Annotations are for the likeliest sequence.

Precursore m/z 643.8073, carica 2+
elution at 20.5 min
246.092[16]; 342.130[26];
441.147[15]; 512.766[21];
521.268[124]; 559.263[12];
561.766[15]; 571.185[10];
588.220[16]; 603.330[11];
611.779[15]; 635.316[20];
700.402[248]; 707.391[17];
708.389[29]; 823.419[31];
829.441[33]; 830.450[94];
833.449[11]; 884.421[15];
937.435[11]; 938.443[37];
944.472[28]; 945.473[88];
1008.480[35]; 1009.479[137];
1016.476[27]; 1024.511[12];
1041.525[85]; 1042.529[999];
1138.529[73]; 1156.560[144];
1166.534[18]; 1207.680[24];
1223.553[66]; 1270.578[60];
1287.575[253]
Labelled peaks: 700.402 -> y(6) | 829.441 -> y(7) | 944.472 -> y(8) | 1041.525 -> y(9) | 521.268 -> y(9)++ | 246.092 -> b(2) | 441.147 -> b(4)-NH3 | 342.130 -> PDE internal
Candidate: MNPDEPSLIDR
How sure: 0.90
Not ruled out: none found
Modifications: none
Molecular formula: C53H87N15O20S
Calculated monoisotopic mass: 1285.5973 Da
Precursor mass error: +2.2 ppm
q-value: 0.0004
Measured neutral mass: 1285.600 Da
Stretches of unproven order: M1-N2, P6-R11

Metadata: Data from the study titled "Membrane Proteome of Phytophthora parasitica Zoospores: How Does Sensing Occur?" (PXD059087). organism=Phytophthora nicotianae. Sample conditions: material: zoospore flagella membrane fraction; time: zoospore stage; medium: V8 liquid medium, then 2% water agar for 7 days, zoospores released in water; extract: membrane-enriched (Mem-PER), SDS-PAGE gel band in-gel tryptic digest. The enzyme used for digestion was trypsin. Mass spectrometer used: timsTOF Pro.